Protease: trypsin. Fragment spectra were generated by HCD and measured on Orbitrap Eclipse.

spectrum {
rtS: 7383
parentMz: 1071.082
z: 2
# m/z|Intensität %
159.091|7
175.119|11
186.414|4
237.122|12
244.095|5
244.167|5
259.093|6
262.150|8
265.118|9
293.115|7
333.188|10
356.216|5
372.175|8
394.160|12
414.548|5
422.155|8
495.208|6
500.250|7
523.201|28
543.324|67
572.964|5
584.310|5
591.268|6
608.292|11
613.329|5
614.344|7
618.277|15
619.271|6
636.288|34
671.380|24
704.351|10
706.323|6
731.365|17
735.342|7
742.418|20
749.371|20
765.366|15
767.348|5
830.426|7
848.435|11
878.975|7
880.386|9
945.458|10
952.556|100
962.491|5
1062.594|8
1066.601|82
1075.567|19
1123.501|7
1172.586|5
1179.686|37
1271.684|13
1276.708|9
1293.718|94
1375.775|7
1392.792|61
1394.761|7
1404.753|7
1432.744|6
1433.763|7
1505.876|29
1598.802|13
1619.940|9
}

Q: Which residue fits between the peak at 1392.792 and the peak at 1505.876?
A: Taking the difference yields 113.084, in agreement with leucine or isoleucine (L/I), residue mass 113.084.

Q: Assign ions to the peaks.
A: y1+ 175.119; y2+ 262.150; y3+ 333.188; y5+ 543.324; y6+ 671.380; y7+ 742.418; y9+ 952.556; y10+ 1066.601; y11+ 1179.686; y12+ 1293.718; y13+ 1392.792; y14+ 1505.876; b2+ 265.118; b3+ 394.160; b4+ 523.201; b5+ 636.288; b6+ 749.371; b7+ 848.435; b8+ 962.491; b9+ 1075.567; y12-NH3+ 1276.708; y13-NH3+ 1375.775; b5-H2O+ 618.277; b6-H2O+ 731.365; b7-H2O+ 830.426; b8-NH3+ 945.458; b10-NH3+ 1172.586; a2+ 237.122; a4+ 495.208; a5+ 608.292; internal-EE 259.093; internal-YE 293.115; internal-ELL 356.216; internal-EEL 372.175; internal-YEE 422.155

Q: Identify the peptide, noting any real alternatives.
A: TYEELLVNLNPIAQPLASR
Conf.: secure